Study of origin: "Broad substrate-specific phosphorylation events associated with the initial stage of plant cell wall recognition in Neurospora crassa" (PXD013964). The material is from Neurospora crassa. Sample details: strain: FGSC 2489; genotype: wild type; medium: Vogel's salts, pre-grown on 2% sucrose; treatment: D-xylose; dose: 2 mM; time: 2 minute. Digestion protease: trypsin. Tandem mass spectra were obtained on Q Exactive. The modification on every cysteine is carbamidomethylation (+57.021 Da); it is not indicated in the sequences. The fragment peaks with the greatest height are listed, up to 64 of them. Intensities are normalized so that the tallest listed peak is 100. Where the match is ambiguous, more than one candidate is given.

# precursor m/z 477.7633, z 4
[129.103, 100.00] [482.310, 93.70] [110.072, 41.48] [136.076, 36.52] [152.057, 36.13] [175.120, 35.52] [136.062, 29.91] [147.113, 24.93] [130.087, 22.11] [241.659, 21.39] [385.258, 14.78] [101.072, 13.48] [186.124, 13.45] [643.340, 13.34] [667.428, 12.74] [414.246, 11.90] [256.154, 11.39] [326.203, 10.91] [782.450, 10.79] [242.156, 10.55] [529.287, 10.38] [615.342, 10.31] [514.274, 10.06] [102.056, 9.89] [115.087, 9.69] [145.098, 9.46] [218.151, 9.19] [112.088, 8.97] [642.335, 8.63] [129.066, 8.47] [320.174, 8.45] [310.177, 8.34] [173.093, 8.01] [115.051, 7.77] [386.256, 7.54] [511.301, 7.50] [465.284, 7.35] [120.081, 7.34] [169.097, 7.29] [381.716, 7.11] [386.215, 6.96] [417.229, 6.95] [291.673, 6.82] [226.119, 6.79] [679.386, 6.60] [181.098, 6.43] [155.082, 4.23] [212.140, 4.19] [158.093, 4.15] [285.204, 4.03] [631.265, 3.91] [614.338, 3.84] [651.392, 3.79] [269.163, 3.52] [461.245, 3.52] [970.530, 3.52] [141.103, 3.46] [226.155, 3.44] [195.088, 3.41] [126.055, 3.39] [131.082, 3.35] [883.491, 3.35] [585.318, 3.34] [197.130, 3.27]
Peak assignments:
mz,ion
175.12,y1 +R
385.26,y3 +PL
482.31,y4 +P
241.66,y4 2+
667.43,y6 +GK
782.45,y7 +D
883.49,y8 +T
970.53,y9 +S
529.29,y10 2+ +S
285.20,b2 +RK
414.25,b3 +E
511.30,b4 +P
256.15,b4 2+
679.39,b6 +PA
158.09,y1-NH3
465.28,y4-NH3
642.34,y13-NH3 2+
381.72,b7-H2O 2+
461.25,b9-NH3 2+
386.26,a3
651.39,a6
102.06,immonium E
112.09,immonium R-NH3
ID: RKEPPATASSTDGKPPLR
Chance of being right: 99%
Calculated monoisotopic mass: 1907.0225 Da | Error: +0.8 ppm | Intensity explained: 37% | Backbone bonds with an ion: 12 of 17 | Protein's organism: Neurospora crassa | Precursor neutral mass: 1907.024 Da | Order not fixed by the main ion series: R1-K2, P5-A6, T7-A8, G13-K14, P16-L17